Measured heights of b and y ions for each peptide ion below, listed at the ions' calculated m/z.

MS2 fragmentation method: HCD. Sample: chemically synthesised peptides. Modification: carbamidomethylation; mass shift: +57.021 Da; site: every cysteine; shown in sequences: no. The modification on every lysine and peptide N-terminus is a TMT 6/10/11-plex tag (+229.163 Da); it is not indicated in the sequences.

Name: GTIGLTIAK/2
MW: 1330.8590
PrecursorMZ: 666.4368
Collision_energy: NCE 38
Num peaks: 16
287.1917 38 b(1)
376.2757 91 y(1)
388.2393 94 b(2)
447.3128 100 y(2)
501.3234 66 b(3)
558.3448 70 b(4)
560.3969 55 y(3)
661.4446 80 y(4)
671.4290 71 b(5)
772.4766 78 b(6)
774.5287 24 y(5)
831.5501 79 y(6)
885.5607 40 b(7)
944.6342 25 y(7)
956.5978 33 b(8)
1045.6819 12 y(8)

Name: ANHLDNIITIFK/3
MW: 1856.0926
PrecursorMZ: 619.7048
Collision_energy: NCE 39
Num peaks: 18
276.6582 23 b(3)++
301.2073 2 b(1)
333.2003 12 b(4)++
376.2757 23 y(1)
390.7137 59 b(5)++
415.2502 13 b(2)
447.7352 100 b(6)++
504.2772 26 b(7)++
523.3442 47 y(2)
552.3091 32 b(3)
560.8193 1 b(8)++
636.4282 19 y(3)
665.3932 5 b(4)
737.4759 40 y(4)
780.4202 6 b(5)
850.5599 17 y(5)
894.4631 8 b(6)
1007.5472 3 b(7)

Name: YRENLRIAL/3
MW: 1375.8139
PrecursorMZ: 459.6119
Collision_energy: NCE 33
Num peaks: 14
132.1019 100 y(1)
203.1390 59 y(2)
275.1710 48 b(2)++
316.2231 4 y(3)
339.6923 30 b(3)++
393.2336 26 b(1)
396.7137 44 b(4)++
453.2558 67 b(5)++
472.3242 41 y(4)
492.8011 11 y(8)++
531.3063 15 b(6)++
585.4083 30 y(5)
699.4512 26 y(6)
828.4938 19 y(7)

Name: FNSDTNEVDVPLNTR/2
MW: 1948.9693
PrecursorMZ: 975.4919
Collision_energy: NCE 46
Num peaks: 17
175.1190 78 y(1)
276.1666 25 y(2)
377.2386 56 b(1)
390.2096 11 y(3)
491.2816 39 b(2)
503.2936 7 y(4)
578.3136 16 b(3)
600.3464 52 y(5)
693.3405 85 b(4)
699.4148 100 y(6)
794.3882 20 b(5)
814.4418 6 y(7)
908.4312 32 b(6)
913.5101 4 y(8)
1037.4738 20 b(7)
1251.5691 15 b(9)
1257.6433 4 y(11)